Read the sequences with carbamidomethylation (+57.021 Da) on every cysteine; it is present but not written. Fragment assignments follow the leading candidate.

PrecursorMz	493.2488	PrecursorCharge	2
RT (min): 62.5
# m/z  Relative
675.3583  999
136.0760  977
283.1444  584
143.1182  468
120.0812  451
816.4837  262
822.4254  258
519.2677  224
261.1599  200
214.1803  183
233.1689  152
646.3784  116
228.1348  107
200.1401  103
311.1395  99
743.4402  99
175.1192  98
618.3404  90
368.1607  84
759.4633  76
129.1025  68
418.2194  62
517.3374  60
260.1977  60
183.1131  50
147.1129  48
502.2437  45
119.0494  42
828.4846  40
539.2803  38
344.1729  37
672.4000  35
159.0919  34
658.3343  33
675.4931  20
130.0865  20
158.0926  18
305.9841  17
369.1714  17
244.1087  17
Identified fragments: y1 +R (175.1192), y3 +GW (418.2194), y4 +T (519.2677), y5 +V (618.3404), y6 +G (675.3583), y7 +F (822.4254), b2 +YF (311.1395), b3 +G (368.1607), y1-NH3 (158.0926), y2-NH3 (344.1729), y4-NH3 (502.2437), y6-NH3 (658.3343), a2 (283.1444), int(GW) (244.1087), imm F (120.0812), imm Y (136.0760), imm W (159.0919)
Call: YFGVTGWR
Certainty: confident
Calculated mass: 984.4818 Da
Precursor mass error: +1.3 ppm
Explained intensity: 64%
Bond coverage: 6 of 7
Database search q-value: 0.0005
Precursor neutral mass: 984.483 Da

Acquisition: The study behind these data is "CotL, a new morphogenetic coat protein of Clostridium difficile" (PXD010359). Sample species: Clostridioides difficile 630. Sample conditions: strain: 630; material: spores; extract: total spore proteins, urea 8 M. Digestion: trypsin. Setup: Q Exactive HF, HCD.